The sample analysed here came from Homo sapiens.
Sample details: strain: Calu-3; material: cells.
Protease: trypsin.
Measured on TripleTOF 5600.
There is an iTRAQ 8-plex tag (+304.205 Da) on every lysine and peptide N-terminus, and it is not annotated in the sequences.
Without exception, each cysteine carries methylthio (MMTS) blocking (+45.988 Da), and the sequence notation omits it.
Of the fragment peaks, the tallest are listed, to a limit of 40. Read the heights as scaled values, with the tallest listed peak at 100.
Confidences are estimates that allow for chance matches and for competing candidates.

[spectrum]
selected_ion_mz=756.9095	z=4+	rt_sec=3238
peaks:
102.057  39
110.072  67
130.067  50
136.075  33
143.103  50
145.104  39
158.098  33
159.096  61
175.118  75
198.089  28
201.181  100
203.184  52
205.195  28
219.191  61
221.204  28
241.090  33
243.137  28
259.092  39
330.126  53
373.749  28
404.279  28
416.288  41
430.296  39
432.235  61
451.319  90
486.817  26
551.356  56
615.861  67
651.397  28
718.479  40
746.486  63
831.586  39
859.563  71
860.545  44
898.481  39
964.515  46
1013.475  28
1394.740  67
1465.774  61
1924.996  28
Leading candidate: RLTAIIEEAEEAPGARPQLQDAWR (0.90)
Formula: C125[13C]7H214N39[15N]O41
Error: -0.2 ppm
Backbone bonds with an ion: 9 of 23
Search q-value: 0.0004
Protein's organism: Homo sapiens
Precursor neutral mass: 3023.609 Da
Marked peaks: y_1 175.118, b_5 859.563, b_8^2 615.861, y_12 1394.740, b_4 746.486, y_13 1465.774, y_3 432.235, b_7^2 551.356, b_5^2 430.296, b_9^2 651.397, b_4^2 373.749